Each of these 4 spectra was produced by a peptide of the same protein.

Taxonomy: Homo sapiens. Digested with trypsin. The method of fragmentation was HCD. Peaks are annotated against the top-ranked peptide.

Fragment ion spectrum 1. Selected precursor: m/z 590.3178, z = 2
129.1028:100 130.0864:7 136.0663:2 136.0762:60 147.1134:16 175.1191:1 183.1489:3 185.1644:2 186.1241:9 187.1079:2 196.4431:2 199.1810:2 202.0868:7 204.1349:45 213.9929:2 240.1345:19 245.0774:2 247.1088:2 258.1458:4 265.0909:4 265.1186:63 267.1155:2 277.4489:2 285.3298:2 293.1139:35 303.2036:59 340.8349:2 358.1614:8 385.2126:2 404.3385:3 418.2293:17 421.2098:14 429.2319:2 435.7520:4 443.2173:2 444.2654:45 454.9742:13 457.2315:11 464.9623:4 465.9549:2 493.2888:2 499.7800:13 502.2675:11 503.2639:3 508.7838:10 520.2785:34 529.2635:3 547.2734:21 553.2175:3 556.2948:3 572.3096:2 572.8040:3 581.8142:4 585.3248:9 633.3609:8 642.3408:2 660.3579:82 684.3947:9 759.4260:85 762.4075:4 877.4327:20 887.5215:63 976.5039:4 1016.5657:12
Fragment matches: 147.1134 (y1 +K), 204.1349 (y2 +G), 303.2036 (y3 +V), 418.2293 (y4 +D), 547.2734 (y5 +E), 660.3579 (y6 +L), 759.4260 (y7 +V), 887.5215 (y8 +K), 444.2654 (y8^2), 1016.5657 (y9 +E), 508.7838 (y9^2), 293.1139 (b2 +YE), 421.2098 (b3 +K), 520.2785 (b4 +V), 633.3609 (b5 +L), 762.4075 (b6 +E), 877.4327 (b7 +D), 976.5039 (b8 +V), 129.1028 (y1-H2O), 130.0864 (y1-NH3), 186.1241 (y2-H2O), 187.1079 (y2-NH3), 529.2635 (y5-H2O), 435.7520 (y8-NH3^2), 499.7800 (y9-H2O^2), 502.2675 (b4-H2O), 265.1186 (a2), 240.1345 (internal-EK-H2O), 245.0774 (internal-ED), 258.1458 (internal-EK), 358.1614 (internal-LED), 457.2315 (internal-VLED), 136.0762 (imm Y)
Suggested sequence: YEKVLEDVGK, 99%

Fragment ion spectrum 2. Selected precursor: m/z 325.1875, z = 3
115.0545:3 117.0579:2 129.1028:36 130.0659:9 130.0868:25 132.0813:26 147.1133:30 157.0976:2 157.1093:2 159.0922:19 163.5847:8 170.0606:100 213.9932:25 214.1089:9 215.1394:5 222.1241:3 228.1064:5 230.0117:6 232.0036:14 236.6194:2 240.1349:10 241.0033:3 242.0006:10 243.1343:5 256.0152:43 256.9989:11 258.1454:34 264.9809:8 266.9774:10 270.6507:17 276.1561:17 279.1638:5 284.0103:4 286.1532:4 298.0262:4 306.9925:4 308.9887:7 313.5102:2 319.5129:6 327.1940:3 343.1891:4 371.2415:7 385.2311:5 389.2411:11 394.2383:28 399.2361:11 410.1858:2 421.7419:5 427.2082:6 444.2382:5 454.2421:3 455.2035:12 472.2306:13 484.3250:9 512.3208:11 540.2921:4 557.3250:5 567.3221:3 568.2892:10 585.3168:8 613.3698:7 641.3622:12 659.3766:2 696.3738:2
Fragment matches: 147.1133 (y1 +K), 276.1561 (y2 +E), 389.2411 (y3 +I), 394.2383 (y6^2 +RQ(+0.98)L), 343.1891 (b2 +WR), 472.2306 (b3 +Q(+0.98)), 236.6194 (b3^2), 585.3168 (b4 +L), 129.1028 (y1-H2O), 130.0868 (y1-NH3), 258.1454 (y2-H2O), 130.0659 (y2-NH3^2), 385.2311 (y6-H2O^2), 163.5847 (b2-NH3^2), 455.2035 (b3-NH3), 228.1064 (b3-NH3^2), 568.2892 (b4-NH3), 444.2382 (a3), 557.3250 (a4), 319.5129 (parent-NH3^3), 399.2361 (internal-RQ(+0.98)L), 512.3208 (internal-RQ(+0.98)LI), 159.0922 (imm W)
Suggested sequence: WRQ(+0.98)LIEK, 99%

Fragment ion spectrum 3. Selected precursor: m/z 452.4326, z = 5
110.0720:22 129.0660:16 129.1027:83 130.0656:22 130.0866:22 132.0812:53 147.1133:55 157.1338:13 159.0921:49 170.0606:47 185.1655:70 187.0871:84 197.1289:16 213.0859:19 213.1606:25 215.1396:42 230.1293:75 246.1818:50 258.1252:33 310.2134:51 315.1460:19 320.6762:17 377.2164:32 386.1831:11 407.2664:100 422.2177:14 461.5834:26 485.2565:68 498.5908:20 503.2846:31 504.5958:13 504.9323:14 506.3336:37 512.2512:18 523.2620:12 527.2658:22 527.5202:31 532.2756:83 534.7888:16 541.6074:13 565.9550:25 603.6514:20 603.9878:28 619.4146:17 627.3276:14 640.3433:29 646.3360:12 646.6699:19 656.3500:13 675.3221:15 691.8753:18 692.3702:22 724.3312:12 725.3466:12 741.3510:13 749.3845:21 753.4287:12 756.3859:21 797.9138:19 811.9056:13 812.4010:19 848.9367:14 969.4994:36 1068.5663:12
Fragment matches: 147.1133 (y1 +K), 246.1818 (y2 +V), 503.2846 (y4 +QE), 640.3433 (y5 +H), 320.6762 (y5^2), 753.4287 (y6 +L), 377.2164 (y6^2), 969.4994 (y8 +SE), 485.2565 (y8^2), 1068.5663 (y9 +V), 534.7888 (y9^2), 656.3500 (y11^2 +DK), 691.8753 (y12^2 +A), 461.5834 (y12^3), 756.3859 (y13^2 +E), 504.5958 (y13^3), 258.1252 (b2 +AW), 315.1460 (b3 +G), 386.1831 (b4 +A), 129.1027 (y1-H2O), 130.0866 (y1-NH3), 797.9138 (y14-H2O^2), 812.4010 (b8-CH4SO), 230.1293 (a2), 110.0720 (imm H), 159.0921 (imm W), 504.9323 (y13^3 isotope)
Suggested sequence: AWGAIM(+15.99)TEADKVSELHQEVK, 90%

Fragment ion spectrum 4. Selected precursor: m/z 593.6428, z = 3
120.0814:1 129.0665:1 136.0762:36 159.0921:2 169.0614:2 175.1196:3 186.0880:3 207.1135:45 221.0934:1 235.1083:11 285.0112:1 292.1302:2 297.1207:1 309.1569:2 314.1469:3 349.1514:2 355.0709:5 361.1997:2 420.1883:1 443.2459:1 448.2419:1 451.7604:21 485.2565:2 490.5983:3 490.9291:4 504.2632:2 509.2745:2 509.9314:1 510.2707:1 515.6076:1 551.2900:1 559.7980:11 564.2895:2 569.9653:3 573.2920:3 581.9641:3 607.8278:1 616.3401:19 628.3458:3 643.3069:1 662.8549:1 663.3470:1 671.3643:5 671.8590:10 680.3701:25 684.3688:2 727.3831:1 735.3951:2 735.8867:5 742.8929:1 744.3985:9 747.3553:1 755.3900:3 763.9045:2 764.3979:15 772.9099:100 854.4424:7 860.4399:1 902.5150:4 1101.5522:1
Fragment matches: 175.1196 (y1 +R), 361.1997 (y2 +W), 902.5150 (y6), 451.7604 (y6^2), 509.2745 (y7^2 +D), 559.7980 (y8^2 +T), 616.3401 (y9^2 +L), 680.3701 (y10^2 +Q), 744.3985 (y11^2 +Q), 772.9099 (y12^2 +G), 515.6076 (y12^3), 854.4424 (y13^2 +Y), 569.9653 (y13^3), 235.1083 (b2 +AY), 292.1302 (b3 +G), 420.1883 (b4 +Q), 443.2459 (y6-NH3^2), 1101.5522 (y8-NH3), 551.2900 (y8-NH3^2), 607.8278 (y9-NH3^2), 671.3643 (y10-H2O^2), 671.8590 (y10-NH3^2), 735.3951 (y11-H2O^2), 735.8867 (y11-NH3^2), 763.9045 (y12-H2O^2), 764.3979 (y12-NH3^2), 207.1135 (a2), 186.0880 (internal-GQ), 221.0934 (internal-YG), 314.1469 (internal-GQQ), 349.1514 (internal-YGQ), 136.0762 (imm Y), 159.0921 (imm W)
Suggested sequence: AYGQQLTDWAKRWR, 99%

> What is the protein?
Protein kinase C and casein kinase substrate in neurons protein 1 (PACSIN1, Q9BY11).

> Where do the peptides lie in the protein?
AYGQQLTDWAKRWR (55-68), WRQLIEK (67-73), AWGAIMTEADKVSELHQEVK (83-102), YEKVLEDVGK (209-218).

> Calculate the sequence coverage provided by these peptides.
11% (49 of 444 residues).